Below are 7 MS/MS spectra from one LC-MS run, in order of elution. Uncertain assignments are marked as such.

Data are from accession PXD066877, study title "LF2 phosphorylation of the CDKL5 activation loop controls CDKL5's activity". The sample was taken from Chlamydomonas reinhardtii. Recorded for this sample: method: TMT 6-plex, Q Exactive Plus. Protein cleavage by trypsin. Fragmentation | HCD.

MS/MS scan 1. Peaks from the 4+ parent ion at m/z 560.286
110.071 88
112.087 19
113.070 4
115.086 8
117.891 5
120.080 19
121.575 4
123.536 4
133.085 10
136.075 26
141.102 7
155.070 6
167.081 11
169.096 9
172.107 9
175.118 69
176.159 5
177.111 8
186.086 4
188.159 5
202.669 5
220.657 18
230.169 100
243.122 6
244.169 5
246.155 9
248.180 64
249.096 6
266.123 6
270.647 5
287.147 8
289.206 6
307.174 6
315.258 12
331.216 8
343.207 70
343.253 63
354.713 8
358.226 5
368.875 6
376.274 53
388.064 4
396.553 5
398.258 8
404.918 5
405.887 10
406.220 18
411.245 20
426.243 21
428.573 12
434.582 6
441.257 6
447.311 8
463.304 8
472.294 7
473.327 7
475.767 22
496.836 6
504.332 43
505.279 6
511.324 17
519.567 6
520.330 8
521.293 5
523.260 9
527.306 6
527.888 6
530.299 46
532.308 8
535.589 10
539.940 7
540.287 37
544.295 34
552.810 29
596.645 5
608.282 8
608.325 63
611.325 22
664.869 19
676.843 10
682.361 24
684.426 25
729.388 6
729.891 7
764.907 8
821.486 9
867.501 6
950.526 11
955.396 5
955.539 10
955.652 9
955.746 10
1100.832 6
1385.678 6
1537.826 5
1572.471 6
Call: (tmt)-LPPFHEHQLEAANT(ph)PAR isolated at M+1 (prob. 0.99)
Molecular formula: C94[13C]4H151N27[15N]O30P | Calculated mass: 2236.0993 Da | Cleavages seen: 12 of 16 | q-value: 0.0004 | Protein: EF-hand domain-containing protein (CHLRE_01g051050v5, A8HNF2) | Organism: Chlamydomonas reinhardtii
Marked peaks:
175.118	y1
246.155	y2
343.207	y3
172.107	y3(2+)
343.253	b1
684.426	b4
821.486	b5
411.245	b5(2+)
950.526	b6
475.767	b6(2+)
544.295	b7(2+)
608.325	b8(2+)
405.887	b8(3+)
664.869	b9(2+)
729.388	b10(2+)
764.907	b11(2+)
426.243	y4-H3PO4
540.287	y5-H3PO4
270.647	y5-H3PO4(2+)
611.325	y6-H3PO4
682.361	y7-H3PO4
315.258	a1
141.102	internal PA-CO
169.096	internal PA
186.086	internal AN
266.123	internal HQ
608.282	internal PPFHE
110.071	H immonium
112.087	R-NH3 immonium
120.080	F immonium
230.169	whole tag
406.220	b8(3+) M+1
729.891	b10(2+) M+1

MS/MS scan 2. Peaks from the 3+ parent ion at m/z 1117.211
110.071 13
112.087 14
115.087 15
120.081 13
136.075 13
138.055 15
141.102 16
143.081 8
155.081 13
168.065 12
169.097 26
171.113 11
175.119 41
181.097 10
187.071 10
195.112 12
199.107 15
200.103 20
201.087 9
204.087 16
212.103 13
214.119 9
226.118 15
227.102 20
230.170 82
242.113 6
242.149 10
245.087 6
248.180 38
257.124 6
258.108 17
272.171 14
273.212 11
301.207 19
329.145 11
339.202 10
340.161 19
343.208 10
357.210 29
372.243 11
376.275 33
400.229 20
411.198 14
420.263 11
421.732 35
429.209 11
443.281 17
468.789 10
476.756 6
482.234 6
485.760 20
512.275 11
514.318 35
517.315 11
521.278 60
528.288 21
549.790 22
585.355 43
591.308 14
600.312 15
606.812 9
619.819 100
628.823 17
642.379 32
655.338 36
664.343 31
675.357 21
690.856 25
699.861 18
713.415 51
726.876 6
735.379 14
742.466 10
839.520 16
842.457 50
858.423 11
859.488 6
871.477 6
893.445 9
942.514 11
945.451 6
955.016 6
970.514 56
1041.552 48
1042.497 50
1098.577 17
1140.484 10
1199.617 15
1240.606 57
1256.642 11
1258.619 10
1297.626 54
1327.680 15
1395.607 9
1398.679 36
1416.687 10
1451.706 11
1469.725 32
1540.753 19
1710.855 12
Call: (tmt)-AAAAAGAEQAGTGAAAAGLAATGPTPSGGS(ph)FGAGPAR isolated at M+1 (prob. 0.85); or (tmt)-AAAAAGAEQAGTGAAAAGLAATGPTPS(ph)GGSFGAGPAR isolated at M+1 (prob. 0.10)
The fragments leave the site open.
Molecular formula: C135[13C]4H224N42[15N]O51P | Calculated mass: 3347.6099 Da | Cleavages seen: 21 of 36 | Protein: Uncharacterized protein (CHLRE_07g338200v5, A0A2K3DKC5) | Organism: Chlamydomonas reinhardtii
Marked peaks (first sequence):
175.119	y1
343.208	y3
400.229	y4
528.288	y6
675.357	y7
1140.484	y12
1395.607	y15
301.207	b1
372.243	b2
443.281	b3
514.318	b4
585.355	b5
642.379	b6
713.415	b7
842.457	b8
970.514	b9
1041.552	b10
1098.577	b11
1199.617	b12
1256.642	b13
1327.680	b14
858.423	y10-H3PO4
945.451	y11-H3PO4
1042.497	y12-H3PO4
1240.606	y14-H3PO4
1297.626	y15-H3PO4
1398.679	y16-H3PO4
1540.753	y18-H3PO4
1710.855	y20-H3PO4
273.212	a1
942.514	a9
115.087	internal AA-CO
141.102	internal PA-CO
143.081	internal AA
155.081	internal GP
169.097	internal PA
171.113	internal GL
181.097	internal PT-H2O
199.107	internal PT
200.103	internal QA
201.087	internal AE
214.119	internal AAA
226.118	internal AGP
242.113	internal PSG
242.149	internal AGL
257.124	internal QAG
258.108	internal EQ
329.145	internal AEQ
357.210	internal LAAT
112.087	R-NH3 immonium
120.081	F immonium
230.170	whole tag

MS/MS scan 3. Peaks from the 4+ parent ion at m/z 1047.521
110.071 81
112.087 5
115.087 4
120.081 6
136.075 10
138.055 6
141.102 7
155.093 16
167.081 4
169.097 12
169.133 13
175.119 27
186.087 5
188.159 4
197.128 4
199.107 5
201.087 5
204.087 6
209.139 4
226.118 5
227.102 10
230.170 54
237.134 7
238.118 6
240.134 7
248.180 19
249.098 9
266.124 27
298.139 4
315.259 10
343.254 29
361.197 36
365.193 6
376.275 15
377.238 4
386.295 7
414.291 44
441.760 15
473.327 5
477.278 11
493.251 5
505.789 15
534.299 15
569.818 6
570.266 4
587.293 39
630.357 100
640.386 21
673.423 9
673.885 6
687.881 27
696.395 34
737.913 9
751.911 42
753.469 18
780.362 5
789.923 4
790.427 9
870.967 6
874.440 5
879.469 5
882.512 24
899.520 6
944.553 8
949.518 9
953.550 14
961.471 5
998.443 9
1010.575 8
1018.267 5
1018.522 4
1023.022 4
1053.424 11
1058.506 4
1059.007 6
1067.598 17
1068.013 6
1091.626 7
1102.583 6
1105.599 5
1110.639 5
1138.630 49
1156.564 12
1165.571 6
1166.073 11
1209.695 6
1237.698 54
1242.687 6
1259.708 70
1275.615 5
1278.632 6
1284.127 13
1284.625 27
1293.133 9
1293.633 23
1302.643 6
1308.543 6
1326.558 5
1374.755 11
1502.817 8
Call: (tmt)-LAPELEAGGAVHQPSAPVGS(ph)SSSGGGGGSDPAFK(tmt)PEWR isolated at M+2 (prob. 0.20); or (tmt)-LAPELEAGGAVHQPSAPVGSS(ph)SSGGGGGSDPAFK(tmt)PEWR isolated at M+2 (prob. 0.20); or (tmt)-LAPELEAGGAVHQPSAPVGSSSSGGGGGS(ph)DPAFK(tmt)PEWR isolated at M+2 (prob. 0.20); or (tmt)-LAPELEAGGAVHQPSAPVGSSS(ph)SGGGGGSDPAFK(tmt)PEWR isolated at M+2 (prob. 0.15)
The fragments leave the site open.
Marked peaks (first sequence):
175.119	y1
361.197	y2
587.293	y4
944.553	y5
1091.626	y6
1259.708	y8
630.357	y8(2+)
343.254	b1
414.291	b2
640.386	b4
753.469	b5
882.512	b6
953.550	b7
1010.575	b8
1067.598	b9
1138.630	b10
1237.698	b11
1374.755	b12
687.881	b12(2+)
1502.817	b13
751.911	b13(2+)
879.469	b16(2+)
1275.615	b36(3+)
570.266	y4-NH3
1242.687	y8-NH3
1165.571	y22-H3PO4(2+)
1293.133	y25-H3PO4(2+)
870.967	b16-NH3(2+)
315.259	a1
386.295	a2
1110.639	a10
1209.695	a11
141.102	internal AP-CO
169.097	internal AP
169.133	internal PV-CO
186.087	internal AGG
197.128	internal PV
199.107	internal PE-CO
201.087	internal EA
209.139	internal VH-CO
226.118	internal QP
227.102	internal PE
237.134	internal VH
266.124	internal HQ
298.139	internal APE
365.193	internal VHQ
673.423	internal PAFK(tmt)
899.520	internal PAFK(tmt)PE
110.071	H immonium
112.087	R-NH3 immonium
120.081	F immonium
230.170	whole tag
1166.073	y22-H3PO4(2+) M+1
1293.633	y25-H3PO4(2+) M+1

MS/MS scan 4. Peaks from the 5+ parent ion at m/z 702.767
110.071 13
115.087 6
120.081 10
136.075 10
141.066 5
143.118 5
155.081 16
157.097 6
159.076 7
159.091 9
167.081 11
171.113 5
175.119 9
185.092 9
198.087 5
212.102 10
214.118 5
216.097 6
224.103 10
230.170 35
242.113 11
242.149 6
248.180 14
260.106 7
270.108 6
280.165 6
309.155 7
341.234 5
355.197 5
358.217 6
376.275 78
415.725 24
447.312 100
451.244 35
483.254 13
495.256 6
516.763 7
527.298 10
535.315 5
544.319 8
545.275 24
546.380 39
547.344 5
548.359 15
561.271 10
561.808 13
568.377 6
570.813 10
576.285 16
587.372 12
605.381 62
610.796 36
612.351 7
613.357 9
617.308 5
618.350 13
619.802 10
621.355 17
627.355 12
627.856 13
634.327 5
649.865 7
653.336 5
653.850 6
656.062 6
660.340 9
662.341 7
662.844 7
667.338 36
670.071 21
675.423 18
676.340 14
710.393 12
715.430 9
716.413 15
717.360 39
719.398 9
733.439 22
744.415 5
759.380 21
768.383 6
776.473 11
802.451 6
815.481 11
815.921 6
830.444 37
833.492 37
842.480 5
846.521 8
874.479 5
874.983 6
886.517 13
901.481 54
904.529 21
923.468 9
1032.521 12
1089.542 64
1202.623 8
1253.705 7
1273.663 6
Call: (tmt)-RLS(ph)LGEGESLPSLGGTMGSAGPGPGSLQGTAK(tmt) isolated at M+2 (prob. 0.99)
Molecular formula: C140[13C]8H250N39[15N]2O52PS | Calculated mass: 3506.7846 Da | Cleavages seen: 14 of 31 | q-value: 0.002 | Protein: Uncharacterized protein (CHLRE_01g025600v5, A0A2K3E6D0) | Organism: Chlamydomonas reinhardtii
Marked peaks:
376.275	y1
447.312	y2
548.359	y3
605.381	y4
733.439	y5
846.521	y6
544.319	y9(2+)
621.355	y11(2+)
649.865	y12(2+)
483.254	b6(2+)
576.285	b8(2+)
619.802	b9(2+)
676.340	b10(2+)
768.383	b12(2+)
587.372	y4-H2O
715.430	y5-H2O
716.413	y5-NH3
358.217	y5-H2O(2+)
535.315	y9-H2O(2+)
612.351	y11-H2O(2+)
568.377	b3-H3PO4
341.234	b4-H3PO4(2+)
527.298	b8-H3PO4(2+)
570.813	b9-H3PO4(2+)
610.796	b9-H2O(2+)
1253.705	b10-H3PO4
627.355	b10-H3PO4(2+)
667.338	b10-H2O(2+)
719.398	b12-H3PO4(2+)
759.380	b12-H2O(2+)
815.921	b13-H2O(2+)
923.468	b16-H2O(2+)
198.087	internal GGT-H2O
212.102	internal GPG
216.097	internal GGT
224.103	internal PGS-H2O
242.113	internal PGS
309.155	internal GPGP
355.197	internal PSLG
230.170	whole tag
627.856	b10-H3PO4(2+) M+1

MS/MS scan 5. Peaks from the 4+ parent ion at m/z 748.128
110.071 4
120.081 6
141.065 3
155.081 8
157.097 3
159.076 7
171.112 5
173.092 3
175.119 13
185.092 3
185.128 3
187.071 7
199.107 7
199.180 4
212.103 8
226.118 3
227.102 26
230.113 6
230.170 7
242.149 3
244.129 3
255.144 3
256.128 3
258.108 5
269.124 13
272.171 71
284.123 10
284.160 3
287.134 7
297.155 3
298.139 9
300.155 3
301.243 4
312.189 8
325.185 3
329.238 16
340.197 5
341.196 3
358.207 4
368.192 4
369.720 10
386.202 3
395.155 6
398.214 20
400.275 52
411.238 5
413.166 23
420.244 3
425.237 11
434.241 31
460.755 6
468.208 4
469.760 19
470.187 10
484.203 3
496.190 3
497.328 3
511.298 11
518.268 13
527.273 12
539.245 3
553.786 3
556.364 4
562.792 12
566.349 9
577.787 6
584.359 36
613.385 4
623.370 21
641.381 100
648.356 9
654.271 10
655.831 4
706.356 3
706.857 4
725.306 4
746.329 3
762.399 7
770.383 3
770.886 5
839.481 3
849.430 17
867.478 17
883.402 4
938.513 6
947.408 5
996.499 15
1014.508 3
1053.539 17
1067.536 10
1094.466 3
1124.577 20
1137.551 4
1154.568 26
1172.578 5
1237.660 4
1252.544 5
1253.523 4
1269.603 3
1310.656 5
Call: (tmt)-VAPSGPEADALLGATGVSAFSNHLGS(ph)PR isolated at M+2 (prob. 0.99)
Molecular formula: C124[13C]4H205N35[15N]O44P | Calculated mass: 2986.4753 Da | Cleavages seen: 17 of 27 | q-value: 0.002 | Protein: Central apparatus associated protein C1a-86 (CHLRE_02g112100v5, Q45QX3) | Organism: Chlamydomonas reinhardtii
Marked peaks:
175.119	y1
272.171	y2
496.190	y4
746.329	y6
947.408	y8
1094.466	y9
1252.544	y11
329.238	b1
400.275	b2
497.328	b3
584.359	b4
641.381	b5
867.478	b7
938.513	b8
1053.539	b9
1124.577	b10
1237.660	b11
255.144	y2-NH3
341.196	y3-H3PO4
398.214	y4-H3PO4
511.298	y5-H3PO4
648.356	y6-H3PO4
762.399	y7-H3PO4
849.430	y8-H3PO4
996.499	y9-H3PO4
1067.536	y10-H3PO4
1154.568	y11-H3PO4
577.787	y11-H3PO4(2+)
1310.656	y13-H3PO4
655.831	y13-H3PO4(2+)
706.356	y14-H3PO4(2+)
770.383	y16-H3PO4(2+)
566.349	b4-H2O
623.370	b5-H2O
301.243	a1
556.364	a4
613.385	a5
839.481	a7
141.065	internal TG-H2O
155.081	internal GP
157.097	internal GV
159.076	internal TG
171.112	internal LG
173.092	internal AT
185.092	internal PS
185.128	internal AL
187.071	internal AD
199.107	internal PE-CO
212.103	internal GAT-H2O
226.118	internal GVS-H2O
227.102	internal PE
230.113	internal GAT
242.149	internal LGA
244.129	internal GVS
256.128	internal APS
258.108	internal ADA
284.123	internal GPE
287.134	internal GATG
298.139	internal PEA
300.155	internal DAL
413.166	internal PEAD
468.208	internal PSGPE
484.203	internal PEADA
539.245	internal PSGPEA
110.071	H immonium
120.081	F immonium
230.170	whole tag
706.857	y14-H3PO4(2+) M+1
770.886	y16-H3PO4(2+) M+1

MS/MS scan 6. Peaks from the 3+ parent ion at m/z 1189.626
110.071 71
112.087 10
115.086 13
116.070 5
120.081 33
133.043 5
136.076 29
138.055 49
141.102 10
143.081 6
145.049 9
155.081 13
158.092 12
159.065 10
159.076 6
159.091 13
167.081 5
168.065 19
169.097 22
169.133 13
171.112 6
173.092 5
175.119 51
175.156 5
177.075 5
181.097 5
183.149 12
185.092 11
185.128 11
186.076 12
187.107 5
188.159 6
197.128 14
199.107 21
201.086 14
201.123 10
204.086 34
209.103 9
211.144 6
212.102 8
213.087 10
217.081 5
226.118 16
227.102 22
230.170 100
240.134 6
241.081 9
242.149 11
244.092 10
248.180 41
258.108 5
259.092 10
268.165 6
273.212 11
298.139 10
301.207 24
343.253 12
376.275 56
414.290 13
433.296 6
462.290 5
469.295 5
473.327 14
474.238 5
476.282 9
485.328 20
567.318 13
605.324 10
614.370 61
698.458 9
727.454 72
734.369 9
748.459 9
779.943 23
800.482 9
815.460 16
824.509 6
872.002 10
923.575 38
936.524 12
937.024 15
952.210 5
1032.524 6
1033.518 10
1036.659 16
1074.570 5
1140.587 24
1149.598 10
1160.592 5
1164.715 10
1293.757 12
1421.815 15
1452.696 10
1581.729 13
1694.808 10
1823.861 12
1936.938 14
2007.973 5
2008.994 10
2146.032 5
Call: (tmt)-ALAELPVLQEQHALEIEEYQNAIEETVTR isolated at M+1 (prob. 0.99)
Molecular formula: C154[13C]4H254N39[15N]O53 | Calculated mass: 3564.8514 Da | Cleavages seen: 23 of 28 | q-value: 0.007 | Protein: Uncharacterized protein (CHLRE_12g531800v5, A8IVW2) | Organism: Chlamydomonas reinhardtii
Marked peaks:
175.119	y1
476.282	y4
605.324	y5
734.369	y6
1032.524	y9
1160.592	y10
1452.696	y12
1581.729	y13
1694.808	y14
1823.861	y15
1936.938	y16
2007.973	y17
301.207	b1
414.290	b2
485.328	b3
614.370	b4
727.454	b5
824.509	b6
923.575	b7
1036.659	b8
1164.715	b9
1293.757	b10
1421.815	b11
779.943	b12(2+)
815.460	b13(2+)
872.002	b14(2+)
936.524	b15(2+)
158.092	y1-NH3
273.212	a1
169.133	internal PV-CO
173.092	internal AE-CO
183.149	internal LP-CO
185.128	internal LA
197.128	internal PV
201.086	internal AE
201.123	internal TV
209.103	internal HA
211.144	internal LP
241.081	internal EE-H2O
242.149	internal LQ
258.108	internal QE
259.092	internal EE
110.071	H immonium
112.087	R-NH3 immonium
136.076	Y immonium
230.170	whole tag
937.024	b15(2+) M+1

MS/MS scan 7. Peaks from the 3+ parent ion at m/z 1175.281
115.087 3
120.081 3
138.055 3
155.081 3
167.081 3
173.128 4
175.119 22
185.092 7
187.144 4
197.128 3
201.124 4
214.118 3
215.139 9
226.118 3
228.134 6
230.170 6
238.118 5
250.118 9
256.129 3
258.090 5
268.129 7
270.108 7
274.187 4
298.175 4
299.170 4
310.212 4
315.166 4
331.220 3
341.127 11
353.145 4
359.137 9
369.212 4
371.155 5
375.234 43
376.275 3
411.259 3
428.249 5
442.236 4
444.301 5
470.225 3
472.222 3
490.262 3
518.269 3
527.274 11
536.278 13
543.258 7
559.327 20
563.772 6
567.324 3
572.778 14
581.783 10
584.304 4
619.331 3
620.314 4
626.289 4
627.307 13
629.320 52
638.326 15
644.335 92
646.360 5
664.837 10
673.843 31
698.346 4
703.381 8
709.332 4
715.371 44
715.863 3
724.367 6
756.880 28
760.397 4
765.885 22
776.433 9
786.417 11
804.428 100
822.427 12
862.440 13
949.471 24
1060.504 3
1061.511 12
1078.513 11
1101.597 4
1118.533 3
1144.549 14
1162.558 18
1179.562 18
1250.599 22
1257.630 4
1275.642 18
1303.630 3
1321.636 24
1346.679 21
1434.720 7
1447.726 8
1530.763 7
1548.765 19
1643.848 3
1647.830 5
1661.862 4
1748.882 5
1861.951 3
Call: (tmt)-TLDSGTPC(cam)TLATTLLTVNLAATESFAPGDTVR isolated at M+1 (prob. 0.99)
Molecular formula: C149[13C]4H253N38[15N]O53S | Calculated mass: 3521.8126 Da | Cleavages seen: 28 of 31 | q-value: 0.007
Marked peaks:
175.119	y1
274.187	y2
375.234	y3
490.262	y4
644.335	y6
715.371	y7
862.440	y8
949.471	y9
1078.513	y10
1179.562	y11
1250.599	y12
1321.636	y13
1434.720	y14
1647.830	y16
1748.882	y17
1861.951	y18
331.220	b1
444.301	b2
559.327	b3
646.360	b4
703.381	b5
804.428	b6
1061.511	b8
1162.558	b9
1275.642	b10
1346.679	b11
1447.726	b12
1548.765	b13
1661.862	b14
627.307	y6-NH3
698.346	y7-NH3
1060.504	y10-H2O
1303.630	y13-H2O
765.885	y15-H2O(2+)
786.417	b6-H2O
1144.549	b9-H2O
1257.630	b10-H2O
1530.763	b13-H2O
1643.848	b14-H2O
776.433	a6
155.081	internal PG
173.128	internal TV-CO
187.144	internal TL-CO
197.128	internal TL-H2O
201.124	internal TV
214.118	internal VN
215.139	internal TL
226.118	internal APG
228.134	internal NL
238.118	internal GTP-H2O
256.129	internal GTP
258.090	internal PC(cam)
270.108	internal PGD
299.170	internal NLA
315.166	internal TVN
341.127	internal TPC(cam)-H2O
359.137	internal TPC(cam)
371.155	internal PGDT
428.249	internal LTVN
470.225	internal PGDTV
472.222	internal PC(cam)TL
543.258	internal PC(cam)TLA
120.081	F immonium
230.170	whole tag